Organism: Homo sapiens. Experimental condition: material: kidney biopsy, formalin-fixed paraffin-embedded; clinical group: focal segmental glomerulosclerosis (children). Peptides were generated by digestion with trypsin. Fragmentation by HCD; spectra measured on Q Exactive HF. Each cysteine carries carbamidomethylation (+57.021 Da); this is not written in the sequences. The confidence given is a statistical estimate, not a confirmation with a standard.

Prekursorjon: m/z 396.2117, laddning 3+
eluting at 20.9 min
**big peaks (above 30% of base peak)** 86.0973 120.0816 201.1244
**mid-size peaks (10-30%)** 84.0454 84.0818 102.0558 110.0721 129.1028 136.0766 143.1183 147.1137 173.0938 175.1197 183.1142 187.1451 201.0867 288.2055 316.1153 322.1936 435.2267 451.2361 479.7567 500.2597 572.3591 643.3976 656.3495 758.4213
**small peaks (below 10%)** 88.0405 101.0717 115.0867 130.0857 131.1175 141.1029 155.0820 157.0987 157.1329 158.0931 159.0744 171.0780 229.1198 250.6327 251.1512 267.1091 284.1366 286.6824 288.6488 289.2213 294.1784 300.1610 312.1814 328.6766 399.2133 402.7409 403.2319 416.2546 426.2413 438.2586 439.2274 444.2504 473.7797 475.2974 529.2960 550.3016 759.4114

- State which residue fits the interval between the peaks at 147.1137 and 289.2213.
  The residue matching the gap of 142.1076 is lysine (K) with methylation, residue mass 142.1106.

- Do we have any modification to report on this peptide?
  Reportable modification: yes; methylation on K9.

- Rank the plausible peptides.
  DLAEDAPWK(me)K [fairly confident]

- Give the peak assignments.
  - 147.1137: y(1)
- 289.2213: y(2)
- 475.2974: y(3)
- 572.3591: y(4)
- 286.6824: y(4)^2
- 643.3976: y(5)
- 758.4213: y(6)
- 479.7567: y(8)^2
- 229.1198: b(2)
- 300.1610: b(3)
- 129.1028: y(1)-18
- 130.0857: y(1)-17
- 435.2267: y(7)-18^2
- 88.0405: a(1)
- 201.1244: a(2)
- 316.1153: internal-AED
- 84.0454: E-18 immonium
- 84.0818: K-17 immonium
- 86.0973: L/I immonium
- 102.0558: E immonium